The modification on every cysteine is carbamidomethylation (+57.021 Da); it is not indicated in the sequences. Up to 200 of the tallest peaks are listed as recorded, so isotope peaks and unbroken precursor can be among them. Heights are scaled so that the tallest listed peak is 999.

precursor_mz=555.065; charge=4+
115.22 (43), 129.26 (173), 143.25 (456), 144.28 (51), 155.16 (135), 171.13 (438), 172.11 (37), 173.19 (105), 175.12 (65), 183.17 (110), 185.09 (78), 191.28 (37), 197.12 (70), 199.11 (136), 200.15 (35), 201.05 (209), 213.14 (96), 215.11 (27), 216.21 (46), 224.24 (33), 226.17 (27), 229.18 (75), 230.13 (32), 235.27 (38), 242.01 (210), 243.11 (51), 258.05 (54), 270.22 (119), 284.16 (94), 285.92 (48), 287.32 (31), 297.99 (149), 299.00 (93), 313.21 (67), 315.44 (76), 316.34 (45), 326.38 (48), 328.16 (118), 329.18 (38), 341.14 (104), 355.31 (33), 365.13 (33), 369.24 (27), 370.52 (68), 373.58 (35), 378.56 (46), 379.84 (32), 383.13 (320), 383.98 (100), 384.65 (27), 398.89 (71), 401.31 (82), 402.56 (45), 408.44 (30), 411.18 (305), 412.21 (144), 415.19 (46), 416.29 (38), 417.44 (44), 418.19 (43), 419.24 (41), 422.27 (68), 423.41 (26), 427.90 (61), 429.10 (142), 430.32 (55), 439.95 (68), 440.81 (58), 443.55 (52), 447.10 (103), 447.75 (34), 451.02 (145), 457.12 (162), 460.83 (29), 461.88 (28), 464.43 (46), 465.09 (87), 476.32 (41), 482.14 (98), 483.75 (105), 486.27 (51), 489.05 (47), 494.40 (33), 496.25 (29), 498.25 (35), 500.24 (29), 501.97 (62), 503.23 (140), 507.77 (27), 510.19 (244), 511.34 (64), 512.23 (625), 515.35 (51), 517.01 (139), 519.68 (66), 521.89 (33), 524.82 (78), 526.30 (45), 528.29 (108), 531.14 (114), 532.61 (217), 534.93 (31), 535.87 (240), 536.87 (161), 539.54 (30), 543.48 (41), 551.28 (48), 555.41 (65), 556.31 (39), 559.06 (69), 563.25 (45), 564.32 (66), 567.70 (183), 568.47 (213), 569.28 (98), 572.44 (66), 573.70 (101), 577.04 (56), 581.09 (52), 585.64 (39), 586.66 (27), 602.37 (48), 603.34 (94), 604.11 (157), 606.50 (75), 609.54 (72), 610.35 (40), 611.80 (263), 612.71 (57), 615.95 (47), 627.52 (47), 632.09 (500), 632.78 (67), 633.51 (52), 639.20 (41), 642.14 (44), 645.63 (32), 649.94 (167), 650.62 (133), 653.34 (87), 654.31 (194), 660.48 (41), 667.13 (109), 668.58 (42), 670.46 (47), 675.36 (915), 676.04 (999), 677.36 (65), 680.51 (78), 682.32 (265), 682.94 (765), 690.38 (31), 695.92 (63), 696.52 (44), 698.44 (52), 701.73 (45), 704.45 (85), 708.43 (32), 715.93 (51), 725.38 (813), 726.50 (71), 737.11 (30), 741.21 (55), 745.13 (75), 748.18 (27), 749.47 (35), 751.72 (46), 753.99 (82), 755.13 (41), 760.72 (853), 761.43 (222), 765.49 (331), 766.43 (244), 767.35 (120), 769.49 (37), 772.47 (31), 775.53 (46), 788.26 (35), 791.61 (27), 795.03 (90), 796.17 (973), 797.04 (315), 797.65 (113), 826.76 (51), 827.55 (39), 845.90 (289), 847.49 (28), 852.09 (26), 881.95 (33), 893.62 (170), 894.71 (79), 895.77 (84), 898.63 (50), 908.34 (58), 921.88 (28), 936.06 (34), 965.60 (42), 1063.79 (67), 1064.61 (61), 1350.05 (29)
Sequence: EADIVVAAVSGAAGLKPTHAALR
Chance of being right: 0.99
Chemical formula: C97H165N29O30
Explained intensity: 34%
Bond coverage: 15 of 22
Measured neutral mass: 2216.231 Da
Peaks accounted for: 175.12 is y1+, 284.16 is y5++, 765.49 is y7+, 383.13 is y7++, 893.62 is y8+, 532.61 is y10++, 567.70 is y11++, 603.34 is y12++, 632.09 is y13++, 675.36 is y14++, 725.38 is y15++, 483.75 is y15+++, 760.72 is y16++, 796.17 is y17++, 531.14 is y17+++, 845.90 is y18++, 201.05 is b2+, 429.10 is b4+, 528.29 is b5+, 698.44 is b7+, 769.49 is b8+, 270.22 is y2-H2O+, 341.14 is y3-H2O+, 183.17 is b2-H2O+, 411.18 is b4-H2O+, 510.19 is b5-H2O+, 173.19 is a2+, 511.34 is b5-H2O+ M+1

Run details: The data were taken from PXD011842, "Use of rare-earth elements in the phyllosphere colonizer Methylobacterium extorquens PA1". Source organism: Methylorubrum extorquens PA1. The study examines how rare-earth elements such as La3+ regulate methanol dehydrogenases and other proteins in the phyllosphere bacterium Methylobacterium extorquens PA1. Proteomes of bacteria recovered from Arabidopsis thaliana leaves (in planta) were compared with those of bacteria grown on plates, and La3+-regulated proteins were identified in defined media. Sample conditions: strain: PA1; material: bacterial cells. Enzymatic digestion was performed using trypsin. Mass spectrometer: Orbitrap Fusion. Fragmentation method: HCD. Low-resolution MS/MS; allow 0.5 m/z on fragment masses.